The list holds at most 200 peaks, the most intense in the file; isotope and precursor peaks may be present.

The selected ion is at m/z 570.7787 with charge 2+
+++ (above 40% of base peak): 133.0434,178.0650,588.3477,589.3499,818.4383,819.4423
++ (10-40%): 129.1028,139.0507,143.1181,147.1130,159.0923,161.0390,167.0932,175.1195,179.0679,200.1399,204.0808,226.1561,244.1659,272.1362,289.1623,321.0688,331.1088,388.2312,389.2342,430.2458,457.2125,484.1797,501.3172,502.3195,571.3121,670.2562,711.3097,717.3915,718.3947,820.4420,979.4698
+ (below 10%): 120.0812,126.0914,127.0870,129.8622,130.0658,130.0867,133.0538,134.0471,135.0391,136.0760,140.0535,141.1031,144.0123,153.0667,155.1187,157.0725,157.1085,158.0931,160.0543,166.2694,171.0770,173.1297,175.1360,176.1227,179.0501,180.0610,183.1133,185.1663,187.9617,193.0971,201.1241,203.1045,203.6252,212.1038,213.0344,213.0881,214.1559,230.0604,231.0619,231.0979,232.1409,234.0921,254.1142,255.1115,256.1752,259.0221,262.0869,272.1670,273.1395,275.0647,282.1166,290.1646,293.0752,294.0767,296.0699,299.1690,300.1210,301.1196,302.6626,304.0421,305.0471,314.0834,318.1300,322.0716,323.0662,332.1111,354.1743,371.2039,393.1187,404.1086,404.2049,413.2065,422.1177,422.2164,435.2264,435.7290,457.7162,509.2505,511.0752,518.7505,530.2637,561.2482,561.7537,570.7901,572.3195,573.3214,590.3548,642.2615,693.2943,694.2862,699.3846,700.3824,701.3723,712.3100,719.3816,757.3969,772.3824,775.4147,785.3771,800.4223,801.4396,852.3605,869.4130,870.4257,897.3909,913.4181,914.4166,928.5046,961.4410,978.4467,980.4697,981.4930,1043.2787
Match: NIH[+57.0215]SSDWPK
Confidence: 0.40
Neutral mass: 1139.543 Da
Marked peaks: 147.11 y1, 244.17 y2, 430.25 y3, 913.42 y7, 457.21 y7++, 422.22 b3, 509.25 b4, 711.31 b6, 897.39 b7, 129.10 y1-H2O, 130.09 y1-NH3, 226.16 y2-H2O, 404.20 b3-H2O, 693.29 b6-H2O, 694.29 b6-NH3, 200.14 a2, 159.09 imm W, 457.72 y7++ iso1, 712.31 b6 iso1, 914.42 y7 iso1

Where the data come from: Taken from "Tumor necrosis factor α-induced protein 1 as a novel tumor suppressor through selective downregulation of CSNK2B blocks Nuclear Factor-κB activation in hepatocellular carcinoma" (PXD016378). The sample was taken from Homo sapiens. The study examines TNFAIP1 as a tumor suppressor in hepatocellular carcinoma acting through CSNK2B and NF-κB. Interaction partners of Myc-tagged TNFAIP1 were pulled down from MHCC97H cells by anti-Myc co-immunoprecipitation and identified by LC-MS/MS. Digestion of the proteins employed trypsin. How were the spectra acquired? On Q Exactive HF-X, using HCD.